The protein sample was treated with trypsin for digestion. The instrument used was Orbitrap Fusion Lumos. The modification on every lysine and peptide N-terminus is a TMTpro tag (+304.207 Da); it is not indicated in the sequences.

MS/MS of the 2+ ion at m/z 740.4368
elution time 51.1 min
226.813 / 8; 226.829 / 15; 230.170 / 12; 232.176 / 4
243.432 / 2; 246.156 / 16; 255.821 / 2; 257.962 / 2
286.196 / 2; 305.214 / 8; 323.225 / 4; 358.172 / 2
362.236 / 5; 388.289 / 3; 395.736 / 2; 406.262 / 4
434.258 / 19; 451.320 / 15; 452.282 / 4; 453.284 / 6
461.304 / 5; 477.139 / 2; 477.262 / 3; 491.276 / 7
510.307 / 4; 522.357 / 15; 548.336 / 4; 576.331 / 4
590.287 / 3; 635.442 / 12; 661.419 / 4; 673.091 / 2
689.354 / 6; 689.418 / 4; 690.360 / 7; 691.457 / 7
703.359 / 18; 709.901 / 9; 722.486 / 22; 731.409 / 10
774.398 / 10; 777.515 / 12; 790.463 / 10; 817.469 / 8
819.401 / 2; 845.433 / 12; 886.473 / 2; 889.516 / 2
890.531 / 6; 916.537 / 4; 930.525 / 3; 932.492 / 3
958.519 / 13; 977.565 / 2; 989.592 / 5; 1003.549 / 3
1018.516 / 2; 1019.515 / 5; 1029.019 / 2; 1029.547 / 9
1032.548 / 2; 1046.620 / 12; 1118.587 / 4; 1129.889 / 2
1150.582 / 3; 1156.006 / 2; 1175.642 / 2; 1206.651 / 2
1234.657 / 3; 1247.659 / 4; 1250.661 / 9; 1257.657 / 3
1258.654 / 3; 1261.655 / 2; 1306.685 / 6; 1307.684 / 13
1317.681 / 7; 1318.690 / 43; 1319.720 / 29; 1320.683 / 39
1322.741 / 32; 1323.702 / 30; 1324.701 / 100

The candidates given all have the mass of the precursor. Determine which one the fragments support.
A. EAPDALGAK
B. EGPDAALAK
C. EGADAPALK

Best fit: B

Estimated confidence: high
Peaks accounted for:
305.214: intact tag
406.262: a1
434.258: b1
451.320: y1
491.276: b2
522.357: y2
635.442: y3
703.359: b4
774.398: b5
777.515: y5
845.433: b6
930.525: a7
958.519: b7
989.592: y7
1029.547: b8
1046.620: y8
Probably co-isolated: GVSLEVSQEAR/2 at m/z 739.91, with y2 246.156, b2 461.304, b3 548.336, y5 590.287, b4 661.419, y6 689.354, b5 790.463, y9 1018.516